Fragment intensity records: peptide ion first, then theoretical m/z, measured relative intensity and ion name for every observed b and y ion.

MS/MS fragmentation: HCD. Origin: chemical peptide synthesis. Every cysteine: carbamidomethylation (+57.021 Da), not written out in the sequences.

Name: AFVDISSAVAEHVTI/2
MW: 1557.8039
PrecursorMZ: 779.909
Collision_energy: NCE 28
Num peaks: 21
132.102 3 y1
219.113 100 b2
233.150 15 y2
318.181 24 b3
433.208 66 b4
469.277 21 y4
546.292 23 b5
598.320 12 y5
614.304 4 b12^2
633.324 12 b6
669.357 39 y6
768.425 25 y7
791.393 6 b8
839.462 17 y8
890.462 6 b9
926.494 37 y9
1013.526 96 y10
1126.610 22 y11
1241.637 57 y12
1326.669 7 b13
1340.706 19 y13

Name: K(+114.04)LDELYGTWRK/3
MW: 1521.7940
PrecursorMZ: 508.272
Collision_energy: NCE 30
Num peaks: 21
147.113 2 y1
245.150 2 y3^2
295.674 9 y4^2
303.214 2 y2
324.185 20 y5^2
356.229 6 b2
405.716 26 y6^2
438.727 2 b6^2
462.259 9 y7^2
471.256 9 b3
526.780 7 y8^2
584.293 49 y9^2
590.341 18 y4
600.299 27 b4
640.835 33 y10^2
647.362 100 y5
713.383 41 b5
810.426 45 y6
876.446 3 b6
923.510 7 y7
1052.552 4 y8

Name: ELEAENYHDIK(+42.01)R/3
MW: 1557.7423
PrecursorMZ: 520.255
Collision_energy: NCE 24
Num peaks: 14
243.134 4 b2
345.224 2 y2
355.701 6 y5^2
437.233 10 y6^2
458.309 2 y3
494.254 29 y7^2
558.775 44 y8^2
573.336 6 y4
594.294 100 y9^2
658.815 76 y10^2
710.394 5 y5
715.357 4 y11^2
873.458 2 y6
987.501 1 y7

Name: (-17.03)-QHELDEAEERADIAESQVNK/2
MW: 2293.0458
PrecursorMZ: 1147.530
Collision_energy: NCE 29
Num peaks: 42
147.113 10 y1
249.098 30 b2
261.156 100 y2
360.224 53 y3
378.141 65 b3
488.283 19 y4
491.225 27 b4
575.315 67 y5
606.252 86 b5
703.795 27 b12^2
704.357 17 y6
735.294 38 b6
760.337 26 b13^2
775.394 42 y7
780.387 4 y14^2
795.855 23 b14^2
806.332 23 b7
844.908 43 y15^2
860.376 62 b15^2
888.479 45 y8
902.421 12 y16^2
903.892 40 b16^2
935.374 19 b8
967.922 67 b17^2
1017.456 43 b18^2
1023.485 15 y18^2
1064.417 15 b9
1074.477 42 b19^2
1220.518 14 b10
1230.644 19 y11
1291.555 10 b11
1359.686 17 y12
1406.582 68 b12
1488.729 7 y13
1519.666 42 b13
1559.766 16 y14
1590.703 27 b14
1688.809 19 y15
1719.746 38 b15
1803.836 7 y16
1806.778 11 b16
1934.836 14 b17

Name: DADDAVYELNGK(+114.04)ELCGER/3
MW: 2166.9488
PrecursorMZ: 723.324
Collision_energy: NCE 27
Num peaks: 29
175.119 10 y1
187.071 68 b2
302.098 66 b3
361.183 24 y3
417.125 32 b4
488.162 46 b5
503.243 4 y7^2
521.214 34 y4
531.753 13 y8^2
587.231 19 b6
588.775 15 y9^2
634.298 29 y5
645.317 30 y10^2
703.315 4 b12^2
709.838 21 y11^2
750.294 8 b7
763.340 52 y6
791.370 100 y12^2
840.904 47 y13^2
876.423 19 y14^2
933.936 19 y15^2
991.450 32 y16^2
992.421 12 b9
1005.478 13 y7
1062.500 47 y8
1176.543 37 y9
1289.627 18 y10
1418.669 14 y11
1581.733 8 y12